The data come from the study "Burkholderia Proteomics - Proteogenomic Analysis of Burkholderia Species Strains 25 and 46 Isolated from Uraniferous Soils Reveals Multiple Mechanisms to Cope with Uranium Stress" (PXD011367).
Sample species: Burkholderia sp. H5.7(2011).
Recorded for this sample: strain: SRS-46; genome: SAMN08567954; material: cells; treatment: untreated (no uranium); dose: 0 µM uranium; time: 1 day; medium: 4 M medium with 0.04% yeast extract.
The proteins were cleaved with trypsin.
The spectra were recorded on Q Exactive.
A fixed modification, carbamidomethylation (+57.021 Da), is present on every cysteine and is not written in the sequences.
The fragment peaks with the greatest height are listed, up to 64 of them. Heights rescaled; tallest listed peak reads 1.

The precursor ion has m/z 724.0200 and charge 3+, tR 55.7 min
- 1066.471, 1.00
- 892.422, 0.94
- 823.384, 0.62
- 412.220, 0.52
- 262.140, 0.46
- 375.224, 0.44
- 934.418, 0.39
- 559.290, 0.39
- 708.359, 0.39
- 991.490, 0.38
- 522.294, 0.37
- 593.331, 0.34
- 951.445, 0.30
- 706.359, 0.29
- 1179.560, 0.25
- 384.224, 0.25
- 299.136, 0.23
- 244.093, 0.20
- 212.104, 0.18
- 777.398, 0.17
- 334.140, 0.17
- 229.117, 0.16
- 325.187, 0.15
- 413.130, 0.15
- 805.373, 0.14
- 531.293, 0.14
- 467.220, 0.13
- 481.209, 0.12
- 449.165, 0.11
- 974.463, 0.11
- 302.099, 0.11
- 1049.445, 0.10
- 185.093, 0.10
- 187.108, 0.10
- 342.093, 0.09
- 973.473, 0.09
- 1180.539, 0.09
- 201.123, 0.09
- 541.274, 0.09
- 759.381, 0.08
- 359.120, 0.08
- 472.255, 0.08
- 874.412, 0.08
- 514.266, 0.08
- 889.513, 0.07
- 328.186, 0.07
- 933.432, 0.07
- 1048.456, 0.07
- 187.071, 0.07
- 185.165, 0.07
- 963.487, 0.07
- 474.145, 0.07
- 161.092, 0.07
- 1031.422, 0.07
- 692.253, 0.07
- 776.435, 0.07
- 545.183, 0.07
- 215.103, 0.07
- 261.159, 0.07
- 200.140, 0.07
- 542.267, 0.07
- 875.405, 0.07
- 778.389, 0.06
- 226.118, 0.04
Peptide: SPNIFFADVLDQDDAFLDK [99%]
Intensity explained: 90% | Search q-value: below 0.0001 | Precursor neutral mass: 2169.038 Da
Annotated peaks: 185.09 = b2; 187.07 = int. AD; 187.11 = int. DV-CO; 201.12 = int. LD-CO; 212.10 = int. PN; 215.10 = int. DV; 229.12 = int. LD; 244.09 = int. DQ; 261.16 = int. IF; 262.14 = y2; 299.14 = b3; 302.10 = int. DDA; 325.19 = int. PNI; 328.19 = int. DVL; 334.14 = int. FAD; 359.12 = int. DQD; 375.22 = y3; 384.22 = a4; 412.22 = b4; 449.17 = int. DDAF; 467.22 = y8-H2O++; 472.26 = int. PNIF; 474.15 = int. DQDD; 481.21 = int. FFAD; 522.29 = y4; 531.29 = a5; 541.27 = b5-H2O; 542.27 = b5-NH3; 559.29 = b5; 593.33 = y5; 706.36 = b6; 708.36 = y6; 759.38 = b7-H2O; 777.40 = b7; 805.37 = y7-H2O; 823.38 = y7; 874.41 = b8-H2O; 892.42 = b8; 933.43 = y8-H2O; 934.42 = y8-NH3; 951.45 = y8; 973.47 = b9-H2O; 974.46 = b9-NH3; 991.49 = b9; 1048.46 = y9-H2O; 1049.45 = y9-NH3; 1066.47 = y9; 1179.56 = y10